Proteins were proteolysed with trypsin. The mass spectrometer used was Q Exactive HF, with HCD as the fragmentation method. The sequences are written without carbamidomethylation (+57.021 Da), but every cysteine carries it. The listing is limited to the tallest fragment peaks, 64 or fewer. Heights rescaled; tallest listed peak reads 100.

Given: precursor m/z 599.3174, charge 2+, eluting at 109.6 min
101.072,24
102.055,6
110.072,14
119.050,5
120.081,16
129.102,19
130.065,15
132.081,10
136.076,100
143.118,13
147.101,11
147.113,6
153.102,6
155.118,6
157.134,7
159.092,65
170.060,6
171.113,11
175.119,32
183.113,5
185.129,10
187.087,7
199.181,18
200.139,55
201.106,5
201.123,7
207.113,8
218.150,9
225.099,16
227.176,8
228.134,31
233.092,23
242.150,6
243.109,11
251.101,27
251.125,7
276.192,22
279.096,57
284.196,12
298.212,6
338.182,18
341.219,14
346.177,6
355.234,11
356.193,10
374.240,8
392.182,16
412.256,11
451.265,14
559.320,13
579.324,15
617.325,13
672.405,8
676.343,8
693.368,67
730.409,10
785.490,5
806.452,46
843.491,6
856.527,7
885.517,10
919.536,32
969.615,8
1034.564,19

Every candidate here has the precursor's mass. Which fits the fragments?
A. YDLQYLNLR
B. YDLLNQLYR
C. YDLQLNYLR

Select B (YDLLNQLYR). A count of matched b and y ions gives 6 for A, 10 for B and 7 for C.

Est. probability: 99%
Peak assignments:
175.12	y(1)+
338.18	y(2)+
451.27	y(3)+
579.32	y(4)+
693.37	y(5)+
806.45	y(6)+
919.54	y(7)+
1034.56	y(8)+
279.10	b(2)+
392.18	b(3)+
676.34	y(5)-NH3+
251.10	a(2)+
199.18	int LL-CO
200.14	int LN-CO
227.18	int LL
228.13	int LN
242.15	int QL
243.11	int NQ
341.22	int LLN
356.19	int LNQ
101.07	immonium Q
136.08	immonium Y